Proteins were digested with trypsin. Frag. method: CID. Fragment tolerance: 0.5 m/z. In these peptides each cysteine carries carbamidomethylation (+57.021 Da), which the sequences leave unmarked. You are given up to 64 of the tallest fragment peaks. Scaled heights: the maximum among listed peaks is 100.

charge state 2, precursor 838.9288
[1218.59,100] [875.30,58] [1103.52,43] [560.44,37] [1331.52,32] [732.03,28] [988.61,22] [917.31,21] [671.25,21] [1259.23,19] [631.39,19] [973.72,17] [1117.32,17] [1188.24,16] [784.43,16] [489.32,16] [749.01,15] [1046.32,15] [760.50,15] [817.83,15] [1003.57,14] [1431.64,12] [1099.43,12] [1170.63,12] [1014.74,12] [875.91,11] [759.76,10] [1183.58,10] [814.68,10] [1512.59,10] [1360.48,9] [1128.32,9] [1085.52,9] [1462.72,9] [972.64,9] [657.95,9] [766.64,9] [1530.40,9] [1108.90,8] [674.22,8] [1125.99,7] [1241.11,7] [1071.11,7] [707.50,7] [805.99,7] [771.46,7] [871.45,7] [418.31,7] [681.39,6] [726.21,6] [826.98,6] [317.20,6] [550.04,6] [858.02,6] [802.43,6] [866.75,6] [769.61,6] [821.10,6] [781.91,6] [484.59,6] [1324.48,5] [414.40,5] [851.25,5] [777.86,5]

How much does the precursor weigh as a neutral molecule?
Subtract 1.00728 from the m/z and multiply the result by 2: 1675.843 Da.

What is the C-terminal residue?
The residue is lysine (K).

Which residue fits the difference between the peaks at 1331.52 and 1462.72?
For a gap of 131.20, the match is methionine (M), with residue mass 131.04.

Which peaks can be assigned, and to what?
y3 317.20
y4 418.31
y5 489.32
y6 560.44
y7 631.39
y8 760.50
y9 875.30
y10 988.61
y11 1103.52
y12 1218.59
y13 1331.52
y14 1462.72
y14++ 732.03
b7 802.43
b8 917.31
b9 1046.32
b10 1117.32
b13 1360.48
b14 1431.64
y11-H2O 1085.52
b6-H2O 671.25
b7-H2O 784.43
b10-H2O 1099.43
b11-H2O 1170.63
b15-H2O 1512.59

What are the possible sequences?
LTMLDDLDEAAATAVK
Est. probability: 99%

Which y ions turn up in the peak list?
y3, y4, y5, y6, y7, y8, y9, y10, y11, y12, y13 and y14.

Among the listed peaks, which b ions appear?
b7, b8, b9, b10, b13 and b14.